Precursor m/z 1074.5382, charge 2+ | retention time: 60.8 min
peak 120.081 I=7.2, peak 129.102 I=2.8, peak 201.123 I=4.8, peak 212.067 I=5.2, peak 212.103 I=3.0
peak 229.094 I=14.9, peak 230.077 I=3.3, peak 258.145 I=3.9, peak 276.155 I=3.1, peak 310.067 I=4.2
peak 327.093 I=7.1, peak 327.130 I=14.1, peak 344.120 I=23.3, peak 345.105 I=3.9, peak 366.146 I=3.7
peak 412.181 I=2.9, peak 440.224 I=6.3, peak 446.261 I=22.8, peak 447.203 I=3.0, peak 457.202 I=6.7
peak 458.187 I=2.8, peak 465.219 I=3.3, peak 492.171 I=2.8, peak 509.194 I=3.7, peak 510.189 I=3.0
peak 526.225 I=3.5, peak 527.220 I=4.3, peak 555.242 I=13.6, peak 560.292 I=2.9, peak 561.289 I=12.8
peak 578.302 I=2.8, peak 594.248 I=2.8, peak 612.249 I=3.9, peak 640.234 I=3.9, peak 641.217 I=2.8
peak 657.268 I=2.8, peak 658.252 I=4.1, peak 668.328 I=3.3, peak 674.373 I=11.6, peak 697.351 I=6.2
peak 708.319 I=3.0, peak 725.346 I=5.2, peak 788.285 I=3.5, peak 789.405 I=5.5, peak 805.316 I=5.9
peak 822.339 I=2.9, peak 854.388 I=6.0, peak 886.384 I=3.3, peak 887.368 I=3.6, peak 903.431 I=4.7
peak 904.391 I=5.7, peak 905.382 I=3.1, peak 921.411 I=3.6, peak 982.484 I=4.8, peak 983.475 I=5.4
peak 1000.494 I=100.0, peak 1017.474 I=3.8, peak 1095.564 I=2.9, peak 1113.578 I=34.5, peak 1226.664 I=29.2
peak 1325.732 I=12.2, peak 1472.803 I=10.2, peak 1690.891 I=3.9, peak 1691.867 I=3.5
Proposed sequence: NNDLSMFVLLPNDIDGLEK at M+1
Match confidence: highly likely, 90%
Modified residues: none | Formula: C94H151N23O32S | Calculated mass: 2146.0616 Da | Share of listed intensity explained: 82% | From protein: Serpin B13 (SERPINB13, Q9UIV8) | Observed mass: 2147.062 Da (M+1 peak)
Peak identities: {"276.155": "y2 +EK", "446.261": "y4 +GL", "561.289": "y5 +D", "674.373": "y6 +I", "789.405": "y7 +D", "903.431": "y8 +N", "1000.494": "y9 +P", "1113.578": "y10 +L", "1226.664": "y11 +L", "1325.732": "y12 +V", "1472.803": "y13 +F", "1690.891": "y15 +SM", "229.094": "b2 +NN", "344.120": "b3 +D", "457.202": "b4 +L", "822.339": "b7 +SMF", "921.411": "b8 +V", "129.102": "y1-18", "258.145": "y2-18", "982.484": "y9-18", "983.475": "y9-17", "1095.564": "y10-18", "212.067": "b2-17", "327.093": "b3-17", "526.225": "b5-18", "657.268": "b6-18", "658.252": "b6-17", "805.316": "b7-17", "904.391": "b8-17", "1017.474": "b9-17", "201.123": "LS internal", "212.103": "PN internal", "230.077": "ND internal", "327.130": "PND internal", "366.146": "SMF internal", "458.187": "NDID internal", "465.219": "SMFV internal", "555.242": "PNDID internal", "120.081": "imm. F"}

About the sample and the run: Source organism: Homo sapiens. The digest was prepared with trypsin. Frag. method: HCD.